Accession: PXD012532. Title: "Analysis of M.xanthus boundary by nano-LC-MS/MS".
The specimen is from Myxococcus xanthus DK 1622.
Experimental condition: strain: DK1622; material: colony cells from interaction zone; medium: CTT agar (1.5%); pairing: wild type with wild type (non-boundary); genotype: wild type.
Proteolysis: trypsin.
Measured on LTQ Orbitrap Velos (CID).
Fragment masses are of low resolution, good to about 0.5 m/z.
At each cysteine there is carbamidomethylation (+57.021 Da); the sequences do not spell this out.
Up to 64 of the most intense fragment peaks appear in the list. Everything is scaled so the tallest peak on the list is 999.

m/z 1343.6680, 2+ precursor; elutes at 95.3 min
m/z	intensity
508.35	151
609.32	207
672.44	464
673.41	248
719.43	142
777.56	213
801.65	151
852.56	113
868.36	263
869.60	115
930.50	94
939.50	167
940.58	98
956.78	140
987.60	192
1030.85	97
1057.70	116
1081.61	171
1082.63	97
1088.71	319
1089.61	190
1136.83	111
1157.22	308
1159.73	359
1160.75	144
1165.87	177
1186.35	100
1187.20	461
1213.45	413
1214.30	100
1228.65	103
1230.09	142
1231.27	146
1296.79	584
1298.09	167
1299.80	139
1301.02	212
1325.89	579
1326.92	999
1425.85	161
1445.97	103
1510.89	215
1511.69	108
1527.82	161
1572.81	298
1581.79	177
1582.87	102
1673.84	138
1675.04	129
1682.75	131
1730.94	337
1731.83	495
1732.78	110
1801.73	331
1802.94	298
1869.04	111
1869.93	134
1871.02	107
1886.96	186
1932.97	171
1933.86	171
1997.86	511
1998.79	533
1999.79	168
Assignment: QVSPITQMAGTFEHATGEEPFALPK
Reliability: confident, 99%
Next best: none close
Calculated mass: 2685.3109 Da; Error: +3.9 ppm; Intensity explained: 40%; Bond coverage: 15 of 24; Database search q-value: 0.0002; From protein: Dipeptidyl-peptidase (MXAN_3774, Q1D5W7); Location: 585-609; Organism: Myxococcus xanthus
Fragment assignments:
m/z 508.35: b5-NH3
m/z 609.32: b6-NH3
m/z 672.44: y6
m/z 673.41: y6 13C
m/z 801.65: y7
m/z 930.50: y8
m/z 939.50: b9-NH3
m/z 940.58: b9-NH3 13C
m/z 987.60: y9
m/z 1081.61: y20 2+
m/z 1088.71: y10
m/z 1089.61: y10 13C
m/z 1159.73: y11
m/z 1160.75: y11 13C
m/z 1165.87: b22 2+
m/z 1230.09: y23 2+
m/z 1296.79: y12
m/z 1425.85: y13
m/z 1527.82: b14
m/z 1572.81: y14
m/z 1581.79: b15-NH3
m/z 1582.87: b15-NH3 13C
m/z 1673.84: y15
m/z 1675.04: y15 13C
m/z 1730.94: y16
m/z 1932.97: y18
m/z 1933.86: y18 13C